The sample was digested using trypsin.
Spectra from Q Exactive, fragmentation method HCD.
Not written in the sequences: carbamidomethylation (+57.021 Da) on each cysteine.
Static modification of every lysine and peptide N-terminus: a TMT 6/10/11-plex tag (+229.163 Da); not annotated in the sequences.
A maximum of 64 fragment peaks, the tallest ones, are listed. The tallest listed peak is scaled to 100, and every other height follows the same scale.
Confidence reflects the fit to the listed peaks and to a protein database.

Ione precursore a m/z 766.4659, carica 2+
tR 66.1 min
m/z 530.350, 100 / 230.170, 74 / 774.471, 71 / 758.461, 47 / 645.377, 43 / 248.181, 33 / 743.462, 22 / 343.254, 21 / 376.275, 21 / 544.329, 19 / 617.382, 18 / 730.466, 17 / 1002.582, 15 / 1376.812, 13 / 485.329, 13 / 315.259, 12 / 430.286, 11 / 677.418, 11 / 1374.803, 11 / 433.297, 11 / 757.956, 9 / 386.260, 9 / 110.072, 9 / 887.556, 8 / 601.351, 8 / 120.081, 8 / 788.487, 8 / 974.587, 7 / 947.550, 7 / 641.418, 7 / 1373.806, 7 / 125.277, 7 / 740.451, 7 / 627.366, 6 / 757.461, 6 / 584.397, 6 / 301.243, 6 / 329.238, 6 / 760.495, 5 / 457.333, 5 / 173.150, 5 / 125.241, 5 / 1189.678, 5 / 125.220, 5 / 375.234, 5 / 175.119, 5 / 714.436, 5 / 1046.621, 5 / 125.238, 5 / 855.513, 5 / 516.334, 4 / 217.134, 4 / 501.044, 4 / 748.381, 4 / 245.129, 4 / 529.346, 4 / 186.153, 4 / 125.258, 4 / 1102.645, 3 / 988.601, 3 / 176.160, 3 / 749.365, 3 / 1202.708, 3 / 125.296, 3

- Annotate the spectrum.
  376.275 y1; 433.297 y2; 530.350 y3; 677.418 y4; 774.471 y5; 887.556 y6; 988.601 y7; 1102.645 y8; 1189.678 y9; 343.254 b1; 430.286 b2; 544.329 b3; 645.377 b4; 758.461 b5; 855.513 b6; 1002.582 b7; 627.366 b4-18; 740.451 b5-18; 315.259 a1; 516.334 a3; 617.382 a4; 730.466 a5; 974.587 a7; 757.461 precursor-18(2+); 757.956 precursor-17(2+); 217.134 internal-PF-28; 245.129 internal-PF; 120.081 F immonium; 230.170 cleaved tag

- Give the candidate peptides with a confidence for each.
  LSNTLPFPGK
Probability: 99%

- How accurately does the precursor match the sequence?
  The calculated m/z is 766.4661, so the error is -0.2 ppm.

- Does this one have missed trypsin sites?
  Missed sites: 0.